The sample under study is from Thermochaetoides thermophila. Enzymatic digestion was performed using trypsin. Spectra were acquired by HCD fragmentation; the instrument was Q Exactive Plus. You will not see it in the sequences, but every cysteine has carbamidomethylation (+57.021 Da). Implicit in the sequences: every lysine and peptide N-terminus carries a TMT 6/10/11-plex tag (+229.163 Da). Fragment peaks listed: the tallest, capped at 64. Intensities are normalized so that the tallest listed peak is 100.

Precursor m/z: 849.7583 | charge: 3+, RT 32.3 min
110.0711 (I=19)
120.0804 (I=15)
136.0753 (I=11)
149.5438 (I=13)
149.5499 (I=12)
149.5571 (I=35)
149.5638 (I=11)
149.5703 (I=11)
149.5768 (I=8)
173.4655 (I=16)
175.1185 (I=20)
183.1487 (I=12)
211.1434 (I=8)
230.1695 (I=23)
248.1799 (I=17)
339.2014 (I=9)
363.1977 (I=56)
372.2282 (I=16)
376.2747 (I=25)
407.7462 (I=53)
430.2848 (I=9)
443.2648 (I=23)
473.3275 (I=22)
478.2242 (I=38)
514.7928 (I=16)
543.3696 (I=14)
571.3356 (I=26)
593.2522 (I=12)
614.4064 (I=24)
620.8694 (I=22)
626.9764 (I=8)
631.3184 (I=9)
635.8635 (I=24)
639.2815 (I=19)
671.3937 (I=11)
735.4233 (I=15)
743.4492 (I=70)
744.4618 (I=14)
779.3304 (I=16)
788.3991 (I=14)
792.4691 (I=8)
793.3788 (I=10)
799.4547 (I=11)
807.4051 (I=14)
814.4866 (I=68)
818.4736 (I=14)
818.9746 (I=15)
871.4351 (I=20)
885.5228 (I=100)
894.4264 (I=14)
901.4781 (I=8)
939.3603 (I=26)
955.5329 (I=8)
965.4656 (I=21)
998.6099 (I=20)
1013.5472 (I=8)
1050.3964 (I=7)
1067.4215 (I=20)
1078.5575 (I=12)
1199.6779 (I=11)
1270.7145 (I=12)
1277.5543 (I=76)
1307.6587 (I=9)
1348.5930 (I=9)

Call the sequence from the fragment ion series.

For the precursor at m/z 849.7583 in charge state 3+, the neutral mass is 2546.253 Da.

Reading the y ions from the C-terminus, with water plus a proton (19.018) as the start:
y1 175.1185: +156.1007 = R
y3 363.1977: +188.0792 = a gap (could be G + M, or S + T, in either order)
y4 478.2242: +115.0265 = perhaps D
y5 593.2522: +115.0280 = D
y6 779.3304: +186.0782 = W
y7 939.3603: +160.0299 = C(+57.02)
y8 1067.4215: +128.0612 = Q
y10 1277.5543: +210.1328 = a gap (could be L/I + P, in either order)
y11 1348.5930: +71.0387 = A
From: last y ion; to: whole peptide (MH+); difference: 1198.67 = residues not identified by this step

We read the b series from the N-terminus, starting from a proton (1.007):
b2 430.2848: +429.2775 = a gap (could be L/I + S, or T + V, after taking off the terminal +229.16, in either order)
b3 543.3696: +113.0848 = L/I
b4 614.4064: +71.0368 = A
b5 743.4492: +129.0428 = E
b6 814.4866: +71.0374 = A
b7 885.5228: +71.0362 = A
b8 998.6099: +113.0871 = L/I
b10 1199.6779: +201.0680 = a gap (could be N + S, in either order)
b11 1270.7145: +71.0366 = A

What the steps support is (429.2775 Da)LAEAAL(201.0680 Da)A(210.1328 Da)QCWD(115.0265 Da)(188.0792 Da)R; they leave the rest open. Mass does not tell L from I, so L stands for either.

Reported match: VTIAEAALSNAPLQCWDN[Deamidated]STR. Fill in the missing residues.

429.2775 Da is [TMT6plex]-VT, whose residues add up to 429.279.
201.0680 Da is SN, whose residues add up to 201.075.
210.1328 Da is PL, whose residues add up to 210.137.
115.0265 Da is N[Deamidated], whose residues add up to 115.027.
188.0792 Da is ST, whose residues add up to 188.080.
Total: 2546.264 Da calculated, 2546.253 Da from the precursor.

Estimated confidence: 0.99
What each peak is: 175.1185 -> y1; 363.1977 -> y3; 478.2242 -> y4; 593.2522 -> y5; 779.3304 -> y6; 939.3603 -> y7; 1067.4215 -> y8; 1277.5543 -> y10; 639.2815 -> y10^2+; 1348.5930 -> y11; 430.2848 -> b2; 543.3696 -> b3; 614.4064 -> b4; 743.4492 -> b5; 814.4866 -> b6; 885.5228 -> b7; 998.6099 -> b8; 1199.6779 -> b10; 1270.7145 -> b11; 1050.3964 -> y8-NH3; 183.1487 -> int PL-CO; 211.1434 -> int PL; 339.2014 -> int PLQ; 230.1695 -> cleaved tag